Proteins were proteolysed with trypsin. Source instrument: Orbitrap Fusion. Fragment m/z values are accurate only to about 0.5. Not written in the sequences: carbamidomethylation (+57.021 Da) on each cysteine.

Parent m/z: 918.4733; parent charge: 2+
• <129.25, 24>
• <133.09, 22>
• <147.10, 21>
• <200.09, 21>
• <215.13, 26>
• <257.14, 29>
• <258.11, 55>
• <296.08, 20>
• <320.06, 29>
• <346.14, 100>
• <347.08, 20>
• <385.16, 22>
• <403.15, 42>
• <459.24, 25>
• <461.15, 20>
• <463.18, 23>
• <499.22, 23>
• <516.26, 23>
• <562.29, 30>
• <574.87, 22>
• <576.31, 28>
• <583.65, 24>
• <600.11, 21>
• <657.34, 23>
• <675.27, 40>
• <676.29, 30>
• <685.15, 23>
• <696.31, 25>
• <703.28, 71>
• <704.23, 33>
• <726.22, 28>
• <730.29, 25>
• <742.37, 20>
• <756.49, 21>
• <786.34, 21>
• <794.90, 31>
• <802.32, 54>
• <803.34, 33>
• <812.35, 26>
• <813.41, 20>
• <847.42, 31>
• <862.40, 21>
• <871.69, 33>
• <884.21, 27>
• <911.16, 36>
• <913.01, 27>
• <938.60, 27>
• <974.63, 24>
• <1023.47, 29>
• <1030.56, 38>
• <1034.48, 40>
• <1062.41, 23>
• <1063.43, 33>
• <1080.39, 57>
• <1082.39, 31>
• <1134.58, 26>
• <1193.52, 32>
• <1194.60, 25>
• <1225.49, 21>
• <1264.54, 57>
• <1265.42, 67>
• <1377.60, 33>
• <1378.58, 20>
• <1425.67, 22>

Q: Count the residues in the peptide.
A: Peptide length = 15 residues.

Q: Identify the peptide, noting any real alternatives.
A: EICYHVYDLALIAQK (prob. 0.99)

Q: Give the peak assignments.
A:
- y1, 147.10
- y3, 346.14
- y4, 459.24
- y7, 756.49
- y8, 871.69
- y9, 1034.48
- b3, 403.15
- b5, 703.28
- b6, 802.32
- b8, 1080.39
- b9, 1193.52
- b10, 1264.54
- b11, 1377.60
- y2-H2O, 257.14
- y2-NH3, 258.11
- b3-H2O, 385.16
- b5-H2O, 685.15
- b8-H2O, 1062.41
- a2, 215.13
- a5, 675.27
- b5 iso1, 704.23
- b6 iso1, 803.34
- b9 iso1, 1194.60
- b11 iso1, 1378.58